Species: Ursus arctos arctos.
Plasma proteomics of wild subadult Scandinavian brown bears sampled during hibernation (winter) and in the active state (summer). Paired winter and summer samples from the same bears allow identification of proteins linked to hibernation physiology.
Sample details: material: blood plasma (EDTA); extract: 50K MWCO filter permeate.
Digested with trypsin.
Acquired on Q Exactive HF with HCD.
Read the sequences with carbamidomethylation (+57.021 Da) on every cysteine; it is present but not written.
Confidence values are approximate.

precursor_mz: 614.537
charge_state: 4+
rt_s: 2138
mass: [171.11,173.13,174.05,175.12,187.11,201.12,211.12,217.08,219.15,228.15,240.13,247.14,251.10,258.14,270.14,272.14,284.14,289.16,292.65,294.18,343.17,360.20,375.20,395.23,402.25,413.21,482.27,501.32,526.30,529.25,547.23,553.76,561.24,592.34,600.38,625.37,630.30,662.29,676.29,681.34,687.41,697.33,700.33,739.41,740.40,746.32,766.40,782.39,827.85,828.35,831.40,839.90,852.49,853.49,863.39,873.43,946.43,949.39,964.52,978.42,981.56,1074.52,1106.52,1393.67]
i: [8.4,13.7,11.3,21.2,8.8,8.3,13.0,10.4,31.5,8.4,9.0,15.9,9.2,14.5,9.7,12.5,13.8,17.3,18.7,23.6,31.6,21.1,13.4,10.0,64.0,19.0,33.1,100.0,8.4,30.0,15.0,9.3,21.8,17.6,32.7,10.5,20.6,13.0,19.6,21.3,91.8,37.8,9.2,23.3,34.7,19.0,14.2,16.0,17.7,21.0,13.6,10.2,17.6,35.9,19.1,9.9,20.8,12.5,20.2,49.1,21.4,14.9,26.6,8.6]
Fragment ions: y2 +FK = 294.18; y3 +T = 395.23; y4 +S = 482.27; y5 +W(+31.99) = 700.33; y6 +Y = 863.39; y7 +D = 978.42; y8 +K = 1106.52; y8(2+) = 553.76; y11 +SSL = 1393.67; y11(2+) = 697.33; y13(2+) +GI = 782.39; y14(2+) +D = 839.90; b2 +AR = 228.15; b3 +D = 343.17; b4 +W = 529.25; b5 +M(+15.99) = 676.29; b8 +TDG = 949.39; b2-NH3 = 211.12; int. GIS-H2O = 240.13; int. GIS = 258.14
Possible peptides:
* ARDWM(+15.99)TDGISSLKDYW(+31.99)STFK (confidence 90%)
Mods: oxidation on M5 and dioxidation on W16; Chemical formula: C109H159N27O36S; Theoretical neutral mass: 2454.1162 Da; Cleavages seen: 15 of 19; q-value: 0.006; From protein: Apolipoprotein C-III (APOC3, A0A452S109); Residues: 59-78